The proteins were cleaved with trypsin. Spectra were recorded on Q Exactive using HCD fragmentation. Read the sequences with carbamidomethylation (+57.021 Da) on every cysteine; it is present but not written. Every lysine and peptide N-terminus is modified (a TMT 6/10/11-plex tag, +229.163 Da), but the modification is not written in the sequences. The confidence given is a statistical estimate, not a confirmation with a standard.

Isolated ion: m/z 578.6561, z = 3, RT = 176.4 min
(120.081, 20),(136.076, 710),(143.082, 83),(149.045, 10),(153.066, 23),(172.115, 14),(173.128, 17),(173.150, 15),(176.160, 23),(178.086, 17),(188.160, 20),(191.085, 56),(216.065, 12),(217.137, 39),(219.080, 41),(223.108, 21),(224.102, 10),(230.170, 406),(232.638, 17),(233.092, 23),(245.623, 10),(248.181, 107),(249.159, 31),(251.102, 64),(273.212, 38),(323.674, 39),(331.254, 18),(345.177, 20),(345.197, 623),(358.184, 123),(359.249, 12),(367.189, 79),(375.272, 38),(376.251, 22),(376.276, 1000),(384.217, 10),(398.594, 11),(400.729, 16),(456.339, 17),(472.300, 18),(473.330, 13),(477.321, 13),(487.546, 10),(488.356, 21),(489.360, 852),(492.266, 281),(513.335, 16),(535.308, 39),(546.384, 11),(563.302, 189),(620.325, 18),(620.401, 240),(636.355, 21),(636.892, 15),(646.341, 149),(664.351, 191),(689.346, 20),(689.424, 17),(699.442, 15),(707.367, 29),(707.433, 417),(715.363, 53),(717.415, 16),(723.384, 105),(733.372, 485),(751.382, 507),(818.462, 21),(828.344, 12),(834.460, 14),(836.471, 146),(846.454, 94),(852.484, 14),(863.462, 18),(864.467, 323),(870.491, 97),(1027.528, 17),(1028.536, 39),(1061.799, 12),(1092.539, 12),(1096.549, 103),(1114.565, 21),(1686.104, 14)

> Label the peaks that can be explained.
y1 +K = 376.276 | y2 +I = 489.360 | y3 +M = 620.401 | y4 +S = 707.433 | y5 +Y = 870.491 | b1 +N[Deamidated] = 345.197 | b2 +F = 492.266 | b3 +A = 563.302 | b4 +T = 664.351 | b5 +S = 751.382 | b6 +L = 864.467 | b7 +Y = 1027.528 | b8 +S = 1114.565 | y1-NH3 = 359.249 | y4-H2O = 689.424 | y5-H2O = 852.484 | b4-H2O = 646.341 | b5-H2O = 733.372 | b6-H2O = 846.454 | b8-H2O = 1096.549 | a3 = 535.308 | a4 = 636.355 | a5 = 723.384 | a6 = 836.471 | internal SM-CO = 191.085 | internal SM = 219.080 | internal YS-CO = 223.108 | internal YS-H2O = 233.092 | internal YS = 251.102 | immonium F = 120.081 | immonium Y = 136.076 | tag ion = 230.170

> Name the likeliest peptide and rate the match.
N[Deamidated]FATSLYSMIK
Assignment confidence: 99%
Other contenders: none in contention

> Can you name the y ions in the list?
y1, y2, y3, y4 and y5.

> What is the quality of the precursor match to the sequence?
The theoretical m/z is 578.6565, which gives an error of -0.6 ppm.